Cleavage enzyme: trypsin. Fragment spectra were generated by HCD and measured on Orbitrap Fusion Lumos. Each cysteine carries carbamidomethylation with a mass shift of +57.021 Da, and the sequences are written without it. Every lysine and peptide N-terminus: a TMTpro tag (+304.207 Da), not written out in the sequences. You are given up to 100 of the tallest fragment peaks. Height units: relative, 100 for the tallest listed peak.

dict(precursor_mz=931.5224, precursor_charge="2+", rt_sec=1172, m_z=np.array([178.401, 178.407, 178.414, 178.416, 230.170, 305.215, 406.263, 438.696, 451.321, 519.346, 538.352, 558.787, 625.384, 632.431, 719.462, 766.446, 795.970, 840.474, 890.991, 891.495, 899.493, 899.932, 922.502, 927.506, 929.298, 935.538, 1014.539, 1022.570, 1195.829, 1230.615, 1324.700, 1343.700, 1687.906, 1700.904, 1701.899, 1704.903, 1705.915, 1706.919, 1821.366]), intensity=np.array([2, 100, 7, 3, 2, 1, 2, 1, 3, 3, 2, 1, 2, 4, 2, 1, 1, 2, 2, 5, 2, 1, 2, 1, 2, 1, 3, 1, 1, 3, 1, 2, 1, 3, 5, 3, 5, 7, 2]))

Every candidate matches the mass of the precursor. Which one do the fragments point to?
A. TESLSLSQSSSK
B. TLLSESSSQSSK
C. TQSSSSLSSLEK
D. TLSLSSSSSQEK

Select B (TLLSESSSQSSK).

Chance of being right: 99%
Annotation:
- 305.215: cleaved tag
- 406.263: b1
- 451.321: y1
- 519.346: b2
- 538.352: y2
- 625.384: y3
- 632.431: b3
- 719.462: b4
- 840.474: y5
- 927.506: y6
- 935.538: b6
- 1014.539: y7
- 1022.570: b7
- 1230.615: y9
- 1324.700: b10
- 1343.700: y10